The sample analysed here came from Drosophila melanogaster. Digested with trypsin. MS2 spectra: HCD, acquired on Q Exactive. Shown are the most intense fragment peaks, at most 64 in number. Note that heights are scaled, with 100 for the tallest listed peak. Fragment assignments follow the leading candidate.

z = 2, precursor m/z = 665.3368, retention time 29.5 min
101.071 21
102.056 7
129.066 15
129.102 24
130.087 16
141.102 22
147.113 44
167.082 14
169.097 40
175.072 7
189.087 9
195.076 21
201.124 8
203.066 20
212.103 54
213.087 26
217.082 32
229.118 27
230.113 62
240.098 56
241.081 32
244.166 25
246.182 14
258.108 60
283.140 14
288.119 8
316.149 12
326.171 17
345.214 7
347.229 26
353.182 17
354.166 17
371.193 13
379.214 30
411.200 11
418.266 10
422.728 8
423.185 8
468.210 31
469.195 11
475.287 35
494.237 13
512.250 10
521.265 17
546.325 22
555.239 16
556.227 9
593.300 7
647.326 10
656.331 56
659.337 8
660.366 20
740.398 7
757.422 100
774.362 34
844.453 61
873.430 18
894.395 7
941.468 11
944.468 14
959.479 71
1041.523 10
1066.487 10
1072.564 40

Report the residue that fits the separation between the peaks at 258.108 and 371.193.
They sit 113.085 apart, and that matches leucine or isoleucine (L/I) (residue mass 113.084).

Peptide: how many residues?
13 amino acid residues.

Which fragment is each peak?
147.113: y1 | 246.182: y2 | 347.229: y3 | 418.266: y4 | 475.287: y5 | 546.325: y6 | 660.366: y7 | 757.422: y8 | 379.214: y8++ | 844.453: y9 | 422.728: y9++ | 959.479: y10 | 1072.564: y11 | 258.108: b2 | 371.193: b3 | 129.102: y1-H2O | 130.087: y1-NH3 | 740.398: y8-NH3 | 941.468: y10-H2O | 240.098: b2-H2O | 241.081: b2-NH3 | 353.182: b3-H2O | 354.166: b3-NH3 | 468.210: b4-H2O | 469.195: b4-NH3 | 555.239: b5-H2O | 556.227: b5-NH3 | 894.395: b9-H2O | 1066.487: b11-H2O | 101.071: a1 | 230.113: a2 | 656.331: precursor-H2O++ | 129.066: int(AG) | 175.072: int(DS-CO) | 201.124: int(TV) | 203.066: int(DS) | 212.103: int(PN) | 229.118: int(ID) | 283.140: int(PNA) | 316.149: int(IDS) | 411.200: int(PNAGA) | 512.250: int(PNAGAT) | 102.056: imm E

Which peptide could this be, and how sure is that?
1. QEIDSPNAGATVK: 99%

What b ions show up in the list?
b2 and b3.

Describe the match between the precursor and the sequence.
Against the calculated m/z of 665.3359, the error is +1.4 ppm.

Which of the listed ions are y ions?
y1, y2, y3, y4, y5, y6, y7, y8, y9, y10 and y11.

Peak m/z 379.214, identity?
m/z 379.214: y8++, the last 8 residues (PNAGATVK), charge 2+.